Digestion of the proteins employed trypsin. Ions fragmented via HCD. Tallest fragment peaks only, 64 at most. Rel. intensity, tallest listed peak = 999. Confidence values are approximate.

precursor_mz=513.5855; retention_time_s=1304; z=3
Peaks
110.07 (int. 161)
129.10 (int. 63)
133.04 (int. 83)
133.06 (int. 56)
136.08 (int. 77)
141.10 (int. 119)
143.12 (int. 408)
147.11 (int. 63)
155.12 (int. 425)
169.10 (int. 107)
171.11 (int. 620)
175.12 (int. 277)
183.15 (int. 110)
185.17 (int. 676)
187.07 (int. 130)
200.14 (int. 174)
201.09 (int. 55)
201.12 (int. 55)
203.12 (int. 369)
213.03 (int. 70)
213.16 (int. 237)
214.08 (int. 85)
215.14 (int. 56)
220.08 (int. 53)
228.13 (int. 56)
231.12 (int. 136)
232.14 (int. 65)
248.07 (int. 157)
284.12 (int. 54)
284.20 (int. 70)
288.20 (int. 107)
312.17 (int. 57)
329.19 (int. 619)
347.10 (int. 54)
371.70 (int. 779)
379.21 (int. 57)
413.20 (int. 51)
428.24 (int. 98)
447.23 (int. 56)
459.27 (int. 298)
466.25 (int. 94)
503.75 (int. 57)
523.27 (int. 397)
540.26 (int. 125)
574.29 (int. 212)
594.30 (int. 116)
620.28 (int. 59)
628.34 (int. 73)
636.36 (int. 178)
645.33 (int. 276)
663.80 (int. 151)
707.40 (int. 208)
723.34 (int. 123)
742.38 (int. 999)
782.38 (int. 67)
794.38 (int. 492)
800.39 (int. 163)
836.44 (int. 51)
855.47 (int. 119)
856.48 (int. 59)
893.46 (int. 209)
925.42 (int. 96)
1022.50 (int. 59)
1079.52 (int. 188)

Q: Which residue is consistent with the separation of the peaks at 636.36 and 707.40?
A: The gap comes to 71.04. The residue that fits is alanine (A), residue mass 71.04.

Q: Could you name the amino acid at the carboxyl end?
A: The residue is arginine (R).

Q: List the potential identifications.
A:
  VLSC(cam)GEGEALGHPGR 99%

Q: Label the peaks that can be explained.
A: 110.07: immonium H | 133.04: immonium C(cam) | 175.12: y1+ | 185.17: a2+ | 213.16: b2+ | 232.14: y2+ | 312.17: y3-NH3+ | 329.19: y3+ | 347.10: int. C(cam)GE | 379.21: int. ALGH | 447.23: y9++ | 466.25: y4+ | 523.27: y5+ | 540.26: y11++ | 620.28: y12++ | 636.36: y6+ | 663.80: y13++ | 707.40: y7+ | 836.44: y8+ | 893.46: y9+ | 1022.50: y10+ | 1079.52: y11+
Likely interfering peptide: AVLPADGVQR [z=2] - 171.11: b2+ | 284.20: b3+ | 459.27: y4+ | 574.29: y5+ | 645.33: y6+ | 742.38: y7+ | 855.47: y8+